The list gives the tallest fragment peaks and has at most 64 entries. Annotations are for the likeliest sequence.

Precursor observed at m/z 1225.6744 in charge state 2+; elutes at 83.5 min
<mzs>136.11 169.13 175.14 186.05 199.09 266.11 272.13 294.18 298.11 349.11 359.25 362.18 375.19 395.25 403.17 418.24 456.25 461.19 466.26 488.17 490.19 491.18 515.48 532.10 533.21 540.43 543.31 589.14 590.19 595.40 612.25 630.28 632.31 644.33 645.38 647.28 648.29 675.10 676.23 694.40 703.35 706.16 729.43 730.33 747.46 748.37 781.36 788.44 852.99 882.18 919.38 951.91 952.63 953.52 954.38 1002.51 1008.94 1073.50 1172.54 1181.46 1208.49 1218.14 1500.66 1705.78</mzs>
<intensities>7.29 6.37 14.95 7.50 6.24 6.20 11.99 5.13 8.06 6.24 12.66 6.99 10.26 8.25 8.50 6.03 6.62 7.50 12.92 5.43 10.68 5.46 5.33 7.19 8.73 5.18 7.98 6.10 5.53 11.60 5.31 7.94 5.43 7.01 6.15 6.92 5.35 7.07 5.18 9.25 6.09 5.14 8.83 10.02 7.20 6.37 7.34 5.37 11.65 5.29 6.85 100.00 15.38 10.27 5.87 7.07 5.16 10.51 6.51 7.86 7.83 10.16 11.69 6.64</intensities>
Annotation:
* 136.11 = immonium Y
* 169.13 = a2
* 175.14 = y1
* 272.13 = y2
* 298.11 = b3
* 456.25 = y4
* 461.19 = b4
* 543.31 = y5
* 589.14 = b5
* 644.33 = y6
* 729.43 = b7-H2O
* 730.33 = b7-NH3
* 781.36 = y7
* 852.99 = y16++
* 953.52 = y9
* 954.38 = y9 13C
Peptide matches:
#1 VPTYQGTPITLVNLATHTSALPR	confident
Modified residues: none
Explained intensity: 23%
Cleavages seen: 11 of 22
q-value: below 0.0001
Neutral mass: 2449.334 Da

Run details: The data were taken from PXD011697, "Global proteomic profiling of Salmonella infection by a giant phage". The sample was sourced from Salmonella phage SPN3US. The study asks whether mass spectrometry can characterise the proteome of the giant Salmonella phage SPN3US during liquid infection of Salmonella Typhimurium. Cultures were infected with phage or mock-infected with buffer and sampled at several time points after infection. Whole-cell proteins were separated by SDS-PAGE and each lane was cut into slices for LC-MS/MS. Experimental condition: material: cells; medium: M9CA medium with glucose. Digestion protease: trypsin. The measurements were made on Orbitrap Fusion Lumos. Fragment m/z values are accurate only to about 0.5.